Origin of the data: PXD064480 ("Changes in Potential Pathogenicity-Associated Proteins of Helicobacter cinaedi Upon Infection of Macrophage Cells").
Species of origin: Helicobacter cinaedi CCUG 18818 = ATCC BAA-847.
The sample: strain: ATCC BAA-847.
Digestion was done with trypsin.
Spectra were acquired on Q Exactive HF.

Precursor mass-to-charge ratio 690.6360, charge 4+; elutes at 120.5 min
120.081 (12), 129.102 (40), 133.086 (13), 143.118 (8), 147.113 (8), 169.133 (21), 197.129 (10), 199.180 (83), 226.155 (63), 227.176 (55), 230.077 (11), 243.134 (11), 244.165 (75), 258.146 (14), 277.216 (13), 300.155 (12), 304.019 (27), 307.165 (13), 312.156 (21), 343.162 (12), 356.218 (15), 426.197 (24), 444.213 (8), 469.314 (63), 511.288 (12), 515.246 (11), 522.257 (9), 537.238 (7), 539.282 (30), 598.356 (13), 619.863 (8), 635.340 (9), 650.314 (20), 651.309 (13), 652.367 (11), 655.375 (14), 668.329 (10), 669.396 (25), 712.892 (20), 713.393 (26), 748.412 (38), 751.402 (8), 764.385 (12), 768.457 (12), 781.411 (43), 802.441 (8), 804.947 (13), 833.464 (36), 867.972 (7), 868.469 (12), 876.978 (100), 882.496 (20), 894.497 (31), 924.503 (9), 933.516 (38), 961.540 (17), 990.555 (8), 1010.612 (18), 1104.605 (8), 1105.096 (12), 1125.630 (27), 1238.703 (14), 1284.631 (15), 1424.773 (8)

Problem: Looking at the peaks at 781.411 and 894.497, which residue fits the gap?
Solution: The residue mass of leucine or isoleucine (L/I) is 113.084, which matches the gap of 113.086.

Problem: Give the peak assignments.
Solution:
| m/z | ion |
|---|---|
| 147.113 | y1 +K |
| 244.165 | y2 +P |
| 469.314 | y4 +PK |
| 598.356 | y5 +E |
| 669.396 | y6 +A |
| 768.457 | y7 +V |
| 882.496 | y8 +N |
| 1010.612 | y9 +K |
| 1125.630 | y10 +D |
| 1238.703 | y11 +I |
| 619.863 | y11²⁺ |
| 655.375 | y12²⁺ +A |
| 1424.773 | y13 +D |
| 712.892 | y13²⁺ |
| 748.412 | y14²⁺ +A |
| 804.947 | y15²⁺ +L |
| 833.464 | y16²⁺ +G |
| 876.978 | y17²⁺ +S |
| 933.516 | y18²⁺ +L |
| 1104.605 | y21²⁺ +DNL |
| 227.176 | b2 +IL |
| 356.218 | b3 +E |
| 781.411 | b7 |
| 894.497 | b8 +L |
| 129.102 | y1-H2O |
| 226.155 | y2-H2O |
| 652.367 | y6-NH3 |
| 867.972 | y17-H2O²⁺ |
| 868.469 | y17-NH3²⁺ |
| 924.503 | y18-H2O²⁺ |
| 764.385 | b7-NH3 |
| 990.555 | b9-NH3 |
| 199.180 | a2 |
| 169.133 | internal PV-CO |
| 197.129 | internal PV |
| 230.077 | internal DN |
| 243.134 | internal LE |
| 258.146 | internal LSG |
| 300.155 | internal LAD |
| 312.156 | internal PVD |
| 343.162 | internal DNL |
| 426.197 | internal PVDN |
| 539.282 | internal PVDNL |
| 713.393 | y13²⁺ 13C |

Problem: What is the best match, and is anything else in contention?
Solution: {"ILEPVDNLLSGLADAIDKNVAEPKPK": "99%"}

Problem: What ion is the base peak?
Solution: The peak at m/z 876.978 is the ion y17²⁺, which here means the last 17 residues (SGLADAIDKNVAEPKPK), charge 2+.